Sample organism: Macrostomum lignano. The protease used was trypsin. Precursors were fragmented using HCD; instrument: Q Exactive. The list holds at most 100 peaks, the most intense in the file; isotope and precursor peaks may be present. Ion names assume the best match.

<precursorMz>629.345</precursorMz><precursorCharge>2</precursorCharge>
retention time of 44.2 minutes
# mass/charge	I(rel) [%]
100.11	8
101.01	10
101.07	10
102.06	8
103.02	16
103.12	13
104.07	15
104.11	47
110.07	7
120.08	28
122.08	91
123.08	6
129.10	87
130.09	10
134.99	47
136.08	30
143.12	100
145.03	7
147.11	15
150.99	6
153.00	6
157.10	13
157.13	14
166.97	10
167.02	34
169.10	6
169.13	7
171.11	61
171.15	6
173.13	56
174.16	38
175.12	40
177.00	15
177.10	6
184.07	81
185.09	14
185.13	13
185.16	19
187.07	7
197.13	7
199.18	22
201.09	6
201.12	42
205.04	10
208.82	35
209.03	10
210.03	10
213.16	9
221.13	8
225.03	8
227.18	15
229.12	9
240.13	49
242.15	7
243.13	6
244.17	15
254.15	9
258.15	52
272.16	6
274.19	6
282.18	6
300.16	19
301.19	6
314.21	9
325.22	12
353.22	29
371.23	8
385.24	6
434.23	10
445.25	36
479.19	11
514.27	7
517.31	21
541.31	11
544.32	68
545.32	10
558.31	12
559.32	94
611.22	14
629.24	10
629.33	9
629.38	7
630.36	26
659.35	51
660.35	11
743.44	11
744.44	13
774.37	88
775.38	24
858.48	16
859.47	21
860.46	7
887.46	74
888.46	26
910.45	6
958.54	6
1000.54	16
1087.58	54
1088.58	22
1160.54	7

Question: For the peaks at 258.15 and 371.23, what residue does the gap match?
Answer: The observed gap, 113.08, agrees with the residue mass of leucine or isoleucine (L/I), 113.08.

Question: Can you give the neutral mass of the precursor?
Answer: 1256.675 Da, where the mass equals 2 times (m/z − 1.00728).

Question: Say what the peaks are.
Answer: {"175.12": "y1 +R", "274.19": "y2 +V", "445.25": "y4 +GN", "544.32": "y5 +V", "659.35": "y6 +D", "774.37": "y7 +D", "887.46": "y8 +L", "1000.54": "y9 +L", "1087.58": "y10 +S", "171.11": "b2 +AV", "258.15": "b3 +S", "371.23": "b4 +L", "240.13": "b3-18", "353.22": "b4-18", "143.12": "a2", "314.21": "int. SLL", "545.32": "y5 13C", "660.35": "y6 13C", "775.38": "y7 13C", "888.46": "y8 13C", "1088.58": "y10 13C"}

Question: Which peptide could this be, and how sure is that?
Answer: {"AVSLLDDVGNVR": "very high"}

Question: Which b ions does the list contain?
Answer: b2, b3 and b4.

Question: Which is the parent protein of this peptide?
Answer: Eukaryotic translation initiation factor 3 subunit F (A0A1I8H6C5), residues 393 to 404 (shared; other genes: 3).

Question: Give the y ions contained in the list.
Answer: y1, y2, y4, y5, y6, y7, y8, y9 and y10.